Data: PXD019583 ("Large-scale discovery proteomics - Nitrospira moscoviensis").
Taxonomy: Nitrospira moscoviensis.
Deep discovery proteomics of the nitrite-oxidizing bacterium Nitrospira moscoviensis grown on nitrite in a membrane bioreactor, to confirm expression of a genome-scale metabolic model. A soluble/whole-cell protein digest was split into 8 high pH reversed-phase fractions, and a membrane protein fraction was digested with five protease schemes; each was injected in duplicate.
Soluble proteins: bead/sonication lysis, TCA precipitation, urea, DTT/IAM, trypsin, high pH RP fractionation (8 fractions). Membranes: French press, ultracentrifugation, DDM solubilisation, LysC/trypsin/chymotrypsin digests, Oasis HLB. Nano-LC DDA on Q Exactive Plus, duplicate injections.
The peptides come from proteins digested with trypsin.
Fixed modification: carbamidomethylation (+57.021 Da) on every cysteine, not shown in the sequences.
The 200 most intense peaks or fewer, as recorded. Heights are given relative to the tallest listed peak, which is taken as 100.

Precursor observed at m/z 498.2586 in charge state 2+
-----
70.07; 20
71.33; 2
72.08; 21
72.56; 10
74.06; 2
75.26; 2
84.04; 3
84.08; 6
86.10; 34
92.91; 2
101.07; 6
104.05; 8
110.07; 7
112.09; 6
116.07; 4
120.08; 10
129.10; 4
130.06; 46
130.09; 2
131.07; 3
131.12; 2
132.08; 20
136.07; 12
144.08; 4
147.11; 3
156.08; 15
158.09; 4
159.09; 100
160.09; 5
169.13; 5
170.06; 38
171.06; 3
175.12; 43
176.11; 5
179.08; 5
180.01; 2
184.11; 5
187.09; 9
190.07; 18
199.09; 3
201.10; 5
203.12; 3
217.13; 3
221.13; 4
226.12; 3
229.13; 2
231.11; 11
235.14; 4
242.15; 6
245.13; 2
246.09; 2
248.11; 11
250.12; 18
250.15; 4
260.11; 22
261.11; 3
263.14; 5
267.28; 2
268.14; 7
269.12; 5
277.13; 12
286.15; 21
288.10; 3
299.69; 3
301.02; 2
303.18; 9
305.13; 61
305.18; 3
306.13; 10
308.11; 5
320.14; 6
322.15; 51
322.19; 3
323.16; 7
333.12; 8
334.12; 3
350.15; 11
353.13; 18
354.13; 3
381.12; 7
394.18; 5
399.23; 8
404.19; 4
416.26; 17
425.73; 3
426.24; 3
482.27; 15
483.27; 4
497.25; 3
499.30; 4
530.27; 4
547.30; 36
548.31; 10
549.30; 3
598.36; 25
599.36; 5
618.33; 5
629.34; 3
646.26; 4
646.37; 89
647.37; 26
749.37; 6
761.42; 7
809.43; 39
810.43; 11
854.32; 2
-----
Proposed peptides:
  WYVMIQR (very strong)
Modified residues: none | Chemical formula: C47H70N12O10S | Mass error: -3.2 ppm | Intensity explained: 51% | Bonds covered: 6 of 6 | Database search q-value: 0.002 | Protein match: Putative Nitrite oxidoreductase, cytochrome c containing membrane subunit (NITMOv2_3640, A0A0K2GHE3) | Residues: 496-502 | Taxon: Nitrospira moscoviensis | Measured neutral mass: 994.503 Da | Order not fixed by the main ion series: none
Assignments: imm(V) (72.08); imm(Q-NH3) (84.04); imm(L/I) (86.10); imm(Q) (101.07); imm(M) (104.05); imm(R-NH3) (112.09); imm(Y) (136.07); y1-NH3 (158.09); imm(W) (159.09); imm(W) M+1 (160.09); y1 (175.12); internal VM-CO (203.12); internal MI-CO (217.13); internal VM (231.11); internal YV-CO (235.14); internal IQ (242.15); internal MI (245.13); internal YV (263.14); y2-NH3 (286.15); y2 (303.18); a2 (322.15); a2 M+1 (323.16); b2 (350.15); internal YVM (394.18); y3-NH3 (399.23); y3 (416.26); y4-NH3 (530.27); y4 (547.30); y4 M+1 (548.31); y5-NH3 (629.34); y5 (646.37); y5 M+1 (647.37); y6 (809.43); y6 M+1 (810.43)